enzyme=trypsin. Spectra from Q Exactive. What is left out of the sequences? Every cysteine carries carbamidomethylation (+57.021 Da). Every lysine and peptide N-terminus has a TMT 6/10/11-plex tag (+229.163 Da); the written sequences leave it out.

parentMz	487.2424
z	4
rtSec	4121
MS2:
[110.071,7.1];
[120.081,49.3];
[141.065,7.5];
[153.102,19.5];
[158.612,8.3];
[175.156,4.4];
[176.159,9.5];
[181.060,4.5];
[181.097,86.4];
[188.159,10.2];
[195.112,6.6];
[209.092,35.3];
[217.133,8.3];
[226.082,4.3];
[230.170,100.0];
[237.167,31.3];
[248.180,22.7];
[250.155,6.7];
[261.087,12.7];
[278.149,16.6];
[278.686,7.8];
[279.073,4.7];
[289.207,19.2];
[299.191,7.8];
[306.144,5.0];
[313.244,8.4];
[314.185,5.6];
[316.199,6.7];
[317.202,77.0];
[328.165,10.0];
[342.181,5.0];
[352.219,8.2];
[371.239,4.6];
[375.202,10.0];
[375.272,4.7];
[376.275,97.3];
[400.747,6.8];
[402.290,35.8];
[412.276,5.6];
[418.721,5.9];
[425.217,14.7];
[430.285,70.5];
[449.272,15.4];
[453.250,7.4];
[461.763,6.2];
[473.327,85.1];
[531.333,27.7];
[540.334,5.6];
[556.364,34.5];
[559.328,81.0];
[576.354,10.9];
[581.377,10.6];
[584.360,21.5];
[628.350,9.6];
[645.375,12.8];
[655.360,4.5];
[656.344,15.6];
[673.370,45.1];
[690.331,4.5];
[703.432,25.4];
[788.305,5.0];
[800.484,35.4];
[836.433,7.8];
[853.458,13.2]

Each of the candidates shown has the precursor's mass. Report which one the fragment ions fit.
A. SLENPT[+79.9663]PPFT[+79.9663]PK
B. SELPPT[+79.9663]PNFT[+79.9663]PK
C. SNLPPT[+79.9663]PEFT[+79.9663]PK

Final answer: A, SLENPT[+79.9663]PPFT[+79.9663]PK. Ion matches (b and y): 7 for A, 5 for B and 4 for C.

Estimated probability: 99%
Assignments:
120.08	F immonium
195.11	PP internal
230.17	cleaved tag
237.17	y2++
278.69	y3-H3PO4++
279.07	PT[+79.9663] internal
289.21	a1
317.20	b1
342.18	PPF internal
352.22	y4-H3PO4++
376.28	y1
400.75	y5-H3PO4++
402.29	a2
412.28	b2-H2O
430.29	b2
449.27	y6-H3PO4++
473.33	y2
531.33	a3
556.36	y3-H3PO4
559.33	b3
645.38	a4
655.36	b4-H2O
656.34	b4-NH3
673.37	b4
703.43	y4-H3PO4
800.48	y5-H3PO4
853.46	b6-H3PO4